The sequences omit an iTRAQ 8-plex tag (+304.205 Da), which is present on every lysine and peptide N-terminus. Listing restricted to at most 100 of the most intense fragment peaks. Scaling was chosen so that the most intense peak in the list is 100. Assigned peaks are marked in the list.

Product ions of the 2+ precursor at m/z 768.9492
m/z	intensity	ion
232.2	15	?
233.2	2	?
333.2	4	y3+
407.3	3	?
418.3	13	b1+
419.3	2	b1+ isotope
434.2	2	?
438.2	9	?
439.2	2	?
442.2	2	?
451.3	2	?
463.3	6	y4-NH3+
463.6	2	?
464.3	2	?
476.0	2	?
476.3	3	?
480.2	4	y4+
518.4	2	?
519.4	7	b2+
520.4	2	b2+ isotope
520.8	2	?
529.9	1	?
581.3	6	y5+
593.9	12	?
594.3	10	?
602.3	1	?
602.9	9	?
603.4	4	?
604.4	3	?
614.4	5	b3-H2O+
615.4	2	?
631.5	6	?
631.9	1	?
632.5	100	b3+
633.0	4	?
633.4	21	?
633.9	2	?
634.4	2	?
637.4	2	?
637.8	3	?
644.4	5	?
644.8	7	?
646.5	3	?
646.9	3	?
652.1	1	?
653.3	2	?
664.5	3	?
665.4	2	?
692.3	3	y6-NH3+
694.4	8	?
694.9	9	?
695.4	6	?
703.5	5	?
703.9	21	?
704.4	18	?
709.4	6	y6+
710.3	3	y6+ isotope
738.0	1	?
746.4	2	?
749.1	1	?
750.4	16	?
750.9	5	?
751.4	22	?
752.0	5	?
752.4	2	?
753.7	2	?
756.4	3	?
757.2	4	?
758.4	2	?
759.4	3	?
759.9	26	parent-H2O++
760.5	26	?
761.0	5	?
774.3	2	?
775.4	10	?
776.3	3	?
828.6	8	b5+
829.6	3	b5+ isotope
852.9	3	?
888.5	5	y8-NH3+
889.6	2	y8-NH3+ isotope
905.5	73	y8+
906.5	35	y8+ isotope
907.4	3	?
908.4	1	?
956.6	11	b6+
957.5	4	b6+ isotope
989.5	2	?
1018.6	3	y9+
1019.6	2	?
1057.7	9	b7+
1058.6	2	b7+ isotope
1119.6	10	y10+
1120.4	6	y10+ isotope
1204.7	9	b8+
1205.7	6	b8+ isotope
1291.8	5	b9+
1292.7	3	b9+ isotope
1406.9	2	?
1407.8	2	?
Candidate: ITIPVQTFSNL (0.99)
Modifications: only the fixed ones; Formula: C64[13C]7H117N16[15N]O20; Monoisotopic mass: 1535.8866 Da; Matched intensity: 52%; From protein: Glial fibrillary acidic protein (GFAP, P14136); Position in protein: 377-387; Observed mass: 1535.884 Da; Peptide ends: one end was not made by the enzyme

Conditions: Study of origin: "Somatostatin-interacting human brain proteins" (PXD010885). Sample species: Homo sapiens. Streptavidin bead capture with biotinylated SST baits, acidic elution, TCEP reduction, 4-vinylpyridine alkylation, trypsin digestion, iTRAQ 8-plex labelling, pooled; C18 or high pH fractionation; nanoLC C18 on Orbitrap Fusion, SPS-MS3 (CID MS2, HCD MS3). Conditions of this sample: material: brain frontal lobe extract; clinical group: non-dementia postmortem; extract: streptavidin affinity capture eluate with biotinylated somatostatin peptide baits; mixed baits: SST28, SST14, SST14Δ7–10 control. The peptides result from digestion with trypsin. Instrument and fragmentation method: Orbitrap Fusion ETD, CID. Fragment tolerance: 0.5 m/z.